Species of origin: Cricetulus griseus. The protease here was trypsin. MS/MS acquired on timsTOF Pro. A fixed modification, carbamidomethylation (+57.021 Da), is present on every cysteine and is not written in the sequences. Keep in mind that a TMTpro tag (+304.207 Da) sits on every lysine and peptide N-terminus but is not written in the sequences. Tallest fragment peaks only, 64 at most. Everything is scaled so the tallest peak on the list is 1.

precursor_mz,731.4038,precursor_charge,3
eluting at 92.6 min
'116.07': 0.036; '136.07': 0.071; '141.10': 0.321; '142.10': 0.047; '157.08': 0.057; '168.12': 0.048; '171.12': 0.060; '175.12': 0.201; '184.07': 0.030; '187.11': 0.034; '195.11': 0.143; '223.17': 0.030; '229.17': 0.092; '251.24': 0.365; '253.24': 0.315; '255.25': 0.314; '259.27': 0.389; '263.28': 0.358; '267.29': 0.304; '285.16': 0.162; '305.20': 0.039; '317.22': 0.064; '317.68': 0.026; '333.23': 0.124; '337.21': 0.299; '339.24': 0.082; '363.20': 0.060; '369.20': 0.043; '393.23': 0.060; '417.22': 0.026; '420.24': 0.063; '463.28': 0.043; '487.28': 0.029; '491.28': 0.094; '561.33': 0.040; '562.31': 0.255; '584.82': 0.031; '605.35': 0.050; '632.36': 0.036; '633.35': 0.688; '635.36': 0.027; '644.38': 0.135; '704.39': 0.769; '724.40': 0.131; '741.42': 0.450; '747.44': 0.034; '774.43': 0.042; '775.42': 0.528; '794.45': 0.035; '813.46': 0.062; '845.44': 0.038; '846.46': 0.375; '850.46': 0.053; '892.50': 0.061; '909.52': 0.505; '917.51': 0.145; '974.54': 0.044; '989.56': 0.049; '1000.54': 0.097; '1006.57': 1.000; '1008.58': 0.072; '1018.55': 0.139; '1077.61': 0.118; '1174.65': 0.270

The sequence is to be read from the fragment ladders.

Charge 3+ and m/z 731.4038 put the neutral mass of the precursor at 2191.190 Da.

Reading the y ions from the C-terminus, with water plus a proton (19.018) as the start:
y1 175.12: +156.10 = R
y ion 644.38: +469.26 = residues left unassigned
y ion 741.42: +97.04 = P
y ion 909.52: +168.10 = perhaps A + P (order unknown)
y ion 1006.57: +97.05 = P
y ion 1077.61: +71.04 = A
y ion 1174.65: +97.04 = P
MH+ - last y ion: 1017.55 = residues left unassigned

With a proton (1.007) as the starting point, the b ladder from the N-terminus reads:
b1 420.24: +419.23 = D with the terminal +304.21
b2 491.28: +71.04 = A
b3 562.31: +71.03 = A
b4 633.35: +71.04 = A
b5 704.39: +71.04 = A
b6 775.42: +71.03 = A
b7 846.46: +71.04 = A
b8 917.51: +71.05 = A
b9 1018.55: +101.04 = T

Together the steps give DAAAAAAATPAP[168.10 Da]P[469.26 Da]R, with each open stretch written as its mass.

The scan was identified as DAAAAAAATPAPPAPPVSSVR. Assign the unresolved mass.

168.10 Da is PA, whose residues add up to 168.090.
469.26 Da is PVSSV, whose residues add up to 469.254.
Calculated mass 2191.192 Da; observed 2191.190 Da.

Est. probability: 0.99
Identified fragments: 1006.57 = y10, 704.39 = b5, 633.35 = b4, 775.42 = b6, 909.52 = y9, 741.42 = y7, 846.46 = b7, 1174.65 = y12, 562.31 = b3, 175.12 = y1, 285.16 = int AAAA, 917.51 = b8, 195.11 = int PP, 1018.55 = b9, 644.38 = y6, 724.40 = y7-NH3, 1077.61 = y11, 1000.54 = b9-H2O, 491.28 = b2, 420.24 = b1, 892.50 = y9-NH3, 463.28 = a2, 794.45 = y8-H2O, 187.11 = int VS